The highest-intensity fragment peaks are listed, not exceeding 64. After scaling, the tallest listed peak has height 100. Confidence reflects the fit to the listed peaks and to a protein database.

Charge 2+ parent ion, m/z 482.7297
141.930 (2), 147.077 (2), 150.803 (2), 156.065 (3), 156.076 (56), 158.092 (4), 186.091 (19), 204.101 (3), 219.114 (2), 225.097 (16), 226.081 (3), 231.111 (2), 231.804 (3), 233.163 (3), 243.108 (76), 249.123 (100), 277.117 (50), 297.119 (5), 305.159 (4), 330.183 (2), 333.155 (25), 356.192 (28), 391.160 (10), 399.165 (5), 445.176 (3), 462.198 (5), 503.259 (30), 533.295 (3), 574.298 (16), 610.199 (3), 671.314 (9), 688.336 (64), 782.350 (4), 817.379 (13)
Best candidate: FENAFLSH
Match confidence: very high, 99%
Chemical formula: C45H61N11O13; Calculated mass: 963.4450 Da; Precursor error: -0.2 ppm; Backbone bonds with an ion: 7 of 7; Protein: ATP synthase F(1) complex subunit alpha, mitochondrial (ATP5F1A, P25705); Protein positions: 507-514; Taxon: Homo sapiens; Neutral mass: 963.445 Da; Cleavage: one end was not made by the enzyme; Order taken from the database: none
Peak labels: 156.076 [y(1)] | 243.108 [y(2)] | 356.192 [y(3)] | 503.259 [y(4)] | 574.298 [y(5)] | 688.336 [y(6)] | 817.379 [y(7)] | 277.117 [b(2)] | 391.160 [b(3)] | 462.198 [b(4)] | 225.097 [y(2)-H2O] | 671.314 [y(6)-NH3] | 249.123 [a(2)] | 219.114 [internal AF] | 333.155 [internal NAF]

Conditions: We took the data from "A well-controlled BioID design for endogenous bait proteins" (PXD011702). The sample derives from Homo sapiens. The sample: strain: HCT116; material: cells; treatment: doxorubicin and biotin; dose: doxorubicin 1 µM; biotin 50 µM; time: 24 h; medium: McCoy's 5A with dialyzed FBS; extract: streptavidin enrichment of biotinylated proteins. Digestion was done with trypsin. Instrument | Q Exactive. Peaks come from MaxQuant's processed lists, in which most multiply charged fragments are given as 1+.